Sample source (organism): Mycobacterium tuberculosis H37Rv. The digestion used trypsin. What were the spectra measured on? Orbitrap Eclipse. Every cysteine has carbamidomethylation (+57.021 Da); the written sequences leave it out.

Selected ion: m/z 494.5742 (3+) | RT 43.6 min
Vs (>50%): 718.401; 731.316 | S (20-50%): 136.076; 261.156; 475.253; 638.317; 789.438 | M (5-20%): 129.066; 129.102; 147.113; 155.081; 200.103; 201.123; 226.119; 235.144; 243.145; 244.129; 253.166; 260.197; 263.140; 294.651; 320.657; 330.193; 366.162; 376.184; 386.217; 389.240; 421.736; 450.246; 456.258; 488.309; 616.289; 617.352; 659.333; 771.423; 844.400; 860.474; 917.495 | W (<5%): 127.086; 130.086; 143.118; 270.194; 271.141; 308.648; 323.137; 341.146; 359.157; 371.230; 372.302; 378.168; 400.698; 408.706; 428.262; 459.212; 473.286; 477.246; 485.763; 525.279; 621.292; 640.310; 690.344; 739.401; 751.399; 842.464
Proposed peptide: LRGECDIYVDNK
Chance of being right: 0.99
Elemental formula: C62H100N18O22S
Mass error: +1.8 ppm
Share of listed intensity explained: 52%
Bonds covered: 9 of 11
Species: Mycobacterium tuberculosis
Precursor neutral mass: 1480.701 Da
Fragment ions: 147.11 (y1 +K); 261.16 (y2 +N); 376.18 (y3 +D); 475.25 (y4 +V); 638.32 (y5 +Y); 751.40 (y6 +I); 270.19 (b2 +LR); 456.26 (b4 +GE); 616.29 (b5 +C); 308.65 (b5²⁺); 731.32 (b6 +D); 366.16 (b6²⁺); 844.40 (b7 +I); 129.10 (y1-H2O); 130.09 (y1-NH3); 243.15 (y2-H2O); 244.13 (y2-NH3); 359.16 (y3-NH3); 621.29 (y5-NH3); 253.17 (b2-NH3); 127.09 (b2-NH3²⁺); 428.26 (a4); 235.14 (YV-CO internal); 263.14 (YV internal); 378.17 (YVD internal); 136.08 (imm Y)
Probably co-isolated: AGAATEVELK, charge 2, m/z 494.77; its peaks: 129.07 (b2); 200.10 (b3); 260.20 (y2); 271.14 (b4); 389.24 (y3); 488.31 (y4); 617.35 (y5); 718.40 (y6); 789.44 (y7); 860.47 (y8); 917.50 (y9)